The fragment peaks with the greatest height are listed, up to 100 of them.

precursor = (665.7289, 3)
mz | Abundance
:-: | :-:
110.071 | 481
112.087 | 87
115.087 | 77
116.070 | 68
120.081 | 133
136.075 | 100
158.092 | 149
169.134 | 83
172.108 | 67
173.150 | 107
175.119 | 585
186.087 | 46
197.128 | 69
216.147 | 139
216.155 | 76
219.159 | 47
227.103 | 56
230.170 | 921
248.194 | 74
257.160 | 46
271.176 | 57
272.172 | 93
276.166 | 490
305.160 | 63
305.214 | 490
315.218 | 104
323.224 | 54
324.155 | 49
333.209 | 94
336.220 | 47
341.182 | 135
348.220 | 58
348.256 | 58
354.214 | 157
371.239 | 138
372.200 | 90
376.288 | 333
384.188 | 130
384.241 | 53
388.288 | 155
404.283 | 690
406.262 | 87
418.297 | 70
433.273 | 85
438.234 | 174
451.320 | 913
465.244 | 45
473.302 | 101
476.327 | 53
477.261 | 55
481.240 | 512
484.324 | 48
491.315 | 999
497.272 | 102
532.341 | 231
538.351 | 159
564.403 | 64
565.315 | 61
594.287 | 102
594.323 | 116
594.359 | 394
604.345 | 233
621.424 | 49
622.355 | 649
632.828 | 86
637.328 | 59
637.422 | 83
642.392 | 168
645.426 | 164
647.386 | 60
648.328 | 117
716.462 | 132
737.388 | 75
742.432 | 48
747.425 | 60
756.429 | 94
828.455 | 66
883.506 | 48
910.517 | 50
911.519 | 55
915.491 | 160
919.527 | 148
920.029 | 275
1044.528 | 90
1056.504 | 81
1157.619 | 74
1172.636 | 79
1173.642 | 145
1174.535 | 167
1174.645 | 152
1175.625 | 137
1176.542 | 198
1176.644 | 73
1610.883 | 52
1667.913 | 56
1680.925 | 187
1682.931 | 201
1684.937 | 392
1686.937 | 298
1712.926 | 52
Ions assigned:
175.12	y1 +R
371.24	y3 +PV
484.32	y4 +I
642.39	y6 +GT
828.46	y8 +GE
915.49	y9 +S
1044.53	y10 +E
1157.62	y11 +I
406.26	b1 +(tmtpro)-T
476.33	b3^2 +K(tmtpro)I
756.43	b9^2
158.09	y1-NH3
257.16	y2-NH3
354.21	y3-NH3
532.34	b4-NH3^2
747.43	b9-H2O^2
112.09	Imm-R-NH3
305.21	tag ion
ID: (tmtpro)-TK(tmtpro)IESGEGTIPVR (90%)
Modified residues: a TMTpro tag on the N-terminus and a TMTpro tag on K2; Chemical formula: C75[13C]14H153N19[15N]4O27; Calculated monoisotopic mass: 1994.1657 Da; Precursor error: -0.4 ppm; Explained intensity: 17%; Backbone bonds with an ion: 9 of 12; From protein: Double-stranded RNA-specific editase 1 (ADARB1, P78563); Location: 522-534; Observed mass: 1994.165 Da
Further peaks fit a co-eluting peptide: (tmtpro)-GAVLAQGQGDGTVSK(tmtpro), 3+, precursor 666.05. Ions: b2 433.27, y1 451.32, y2 538.35, y3 637.42, b4 645.43, b5 716.46, y6 910.52

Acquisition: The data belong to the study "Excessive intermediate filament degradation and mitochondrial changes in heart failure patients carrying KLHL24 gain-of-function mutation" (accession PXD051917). The biological source of the sample is Homo sapiens. Proteins were digested with trypsin. Recorded with HCD fragmentation (instrument: Orbitrap Exploris 480).